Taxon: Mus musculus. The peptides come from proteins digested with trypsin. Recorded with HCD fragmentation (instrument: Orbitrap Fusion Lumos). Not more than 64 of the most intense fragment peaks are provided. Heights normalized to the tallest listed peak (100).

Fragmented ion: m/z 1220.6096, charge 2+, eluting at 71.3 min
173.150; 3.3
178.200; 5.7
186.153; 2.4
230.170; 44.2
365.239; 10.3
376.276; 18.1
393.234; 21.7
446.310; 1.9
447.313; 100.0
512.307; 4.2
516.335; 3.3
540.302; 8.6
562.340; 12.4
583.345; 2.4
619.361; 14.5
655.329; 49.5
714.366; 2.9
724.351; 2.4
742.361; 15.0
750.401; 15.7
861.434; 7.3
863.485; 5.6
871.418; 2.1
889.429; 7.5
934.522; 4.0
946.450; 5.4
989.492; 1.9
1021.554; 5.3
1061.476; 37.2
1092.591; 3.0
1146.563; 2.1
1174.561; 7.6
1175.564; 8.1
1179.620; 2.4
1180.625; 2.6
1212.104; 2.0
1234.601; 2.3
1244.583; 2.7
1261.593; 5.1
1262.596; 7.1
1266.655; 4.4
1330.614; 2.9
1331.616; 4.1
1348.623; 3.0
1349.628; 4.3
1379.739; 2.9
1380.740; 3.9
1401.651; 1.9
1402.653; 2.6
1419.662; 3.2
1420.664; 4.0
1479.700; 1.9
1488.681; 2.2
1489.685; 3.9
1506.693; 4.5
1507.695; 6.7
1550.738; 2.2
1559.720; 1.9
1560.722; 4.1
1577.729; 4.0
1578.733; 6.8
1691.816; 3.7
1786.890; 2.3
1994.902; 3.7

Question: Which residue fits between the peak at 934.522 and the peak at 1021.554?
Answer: Delta = 87.032; match: serine (S) (residue mass 87.032).

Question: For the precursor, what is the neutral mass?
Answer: Using (m/z − 1.00728) × 2, the mass is 2439.205 Da.

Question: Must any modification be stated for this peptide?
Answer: Yes. Modification list: a TMT 6/10/11-plex tag on the N-terminus, deamidation on N17 and a TMT 6/10/11-plex tag on K19.

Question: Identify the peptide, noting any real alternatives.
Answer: (tmt)-YFDSFGDLSSASAIMGN(deam)AK(tmt) 99%

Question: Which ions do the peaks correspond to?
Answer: 230.170 [cleaved tag], 365.239 [a1], 376.276 [y1], 393.234 [b1], 447.313 [y2], 512.307 [a2], 540.302 [b2], 562.340 [y3], 619.361 [y4], 655.329 [b3], 714.366 [a4], 724.351 [b4-H2O], 742.361 [b4], 750.401 [y5], 861.434 [a5], 863.485 [y6], 871.418 [b5-H2O], 889.429 [b5], 934.522 [y7], 946.450 [b6], 1021.554 [y8], 1061.476 [b7], 1092.591 [y9], 1146.563 [a8], 1174.561 [b8], 1175.564 [b8 13C], 1179.620 [y10], 1180.625 [y10 13C], 1212.104 [prec-NH3++], 1261.593 [b9], 1262.596 [b9 13C], 1266.655 [y11], 1330.614 [b10-H2O], 1331.616 [b10-H2O 13C], 1348.623 [b10], 1349.628 [b10 13C], 1379.739 [y12], 1380.740 [y12 13C], 1401.651 [b11-H2O], 1402.653 [b11-H2O 13C], 1419.662 [b11], 1420.664 [b11 13C], 1488.681 [b12-H2O], 1489.685 [b12-H2O 13C], 1506.693 [b12], 1507.695 [b12 13C], 1559.720 [b13-H2O], 1577.729 [b13], 1578.733 [b13 13C]

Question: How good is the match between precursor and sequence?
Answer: The expected m/z is 1220.6090, making the error +0.5 ppm.

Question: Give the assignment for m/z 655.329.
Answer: mz=655.329; ion=b3; description=the first 3 residues (YFD), charge 1+

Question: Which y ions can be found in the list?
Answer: y1, y2, y3, y4, y5, y6, y7, y8, y9, y10, y11 and y12.

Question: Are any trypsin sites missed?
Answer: Missed cleavages: none.